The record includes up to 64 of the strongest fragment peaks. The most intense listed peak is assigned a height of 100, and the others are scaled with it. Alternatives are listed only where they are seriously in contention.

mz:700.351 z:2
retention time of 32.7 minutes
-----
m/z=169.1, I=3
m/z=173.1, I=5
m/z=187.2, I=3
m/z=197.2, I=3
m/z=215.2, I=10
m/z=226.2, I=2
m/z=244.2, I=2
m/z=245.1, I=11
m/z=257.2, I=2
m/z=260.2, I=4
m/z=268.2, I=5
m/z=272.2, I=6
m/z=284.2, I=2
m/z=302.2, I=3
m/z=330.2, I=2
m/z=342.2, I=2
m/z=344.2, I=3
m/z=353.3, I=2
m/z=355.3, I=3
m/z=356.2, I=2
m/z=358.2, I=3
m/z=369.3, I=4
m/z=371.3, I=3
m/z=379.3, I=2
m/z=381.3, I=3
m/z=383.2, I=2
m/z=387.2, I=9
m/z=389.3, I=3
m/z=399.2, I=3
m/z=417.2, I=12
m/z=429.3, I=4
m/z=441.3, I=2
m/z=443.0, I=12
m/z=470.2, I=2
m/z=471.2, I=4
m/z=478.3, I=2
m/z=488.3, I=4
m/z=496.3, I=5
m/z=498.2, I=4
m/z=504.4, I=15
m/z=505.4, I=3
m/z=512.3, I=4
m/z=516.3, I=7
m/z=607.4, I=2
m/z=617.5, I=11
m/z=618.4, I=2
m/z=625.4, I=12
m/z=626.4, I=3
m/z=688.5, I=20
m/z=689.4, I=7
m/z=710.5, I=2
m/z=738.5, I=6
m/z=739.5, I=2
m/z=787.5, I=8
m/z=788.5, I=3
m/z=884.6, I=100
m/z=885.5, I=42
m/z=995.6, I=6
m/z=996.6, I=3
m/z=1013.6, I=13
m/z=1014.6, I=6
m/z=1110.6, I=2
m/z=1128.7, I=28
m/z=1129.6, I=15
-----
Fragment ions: 260.2 -> y2+ +IK; 389.3 -> y3+ +E; 504.4 -> y4+ +D; 617.5 -> y5+ +I; 688.5 -> y6+ +A; 787.5 -> y7+ +V; 884.6 -> y8+ +P; 443.0 -> y8++; 1013.6 -> y9+ +E; 1128.7 -> y10+ +D; 173.1 -> b2+ +GD; 272.2 -> b3+ +V; 387.2 -> b4+ +D; 516.3 -> b5+ +E; 371.3 -> y3-H2O+; 995.6 -> y9-H2O+; 1110.6 -> y10-H2O+; 369.3 -> b4-H2O+; 498.2 -> b5-H2O+; 244.2 -> a3+; 488.3 -> a5+; 505.4 -> y4+ M+1; 618.4 -> y5+ M+1; 689.4 -> y6+ M+1; 788.5 -> y7+ M+1; 885.5 -> y8+ M+1; 1014.6 -> y9+ M+1; 1129.6 -> y10+ M+1
Suggested sequence: GDVDEPVAIDEIK
Confidence: very high, 99%
Could also be: none
Formula: C60H98N14O24
Explained intensity: 71%
Neutral mass: 1398.687 Da
Stretches of unproven order: G1-D2, I12-K13

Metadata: Experimental condition: organism: enrichment culture (Acetobacterium wieringae and Comamonas sp.); material: cells; medium: H2/bicarbonate minimal medium; treatment: isoprene; time: 10 days. Digestion of the proteins employed trypsin. Mass spectrometer: Orbitrap Fusion Lumos. Fragmentation method: HCD. MS2 resolution: low (0.5 m/z tolerance).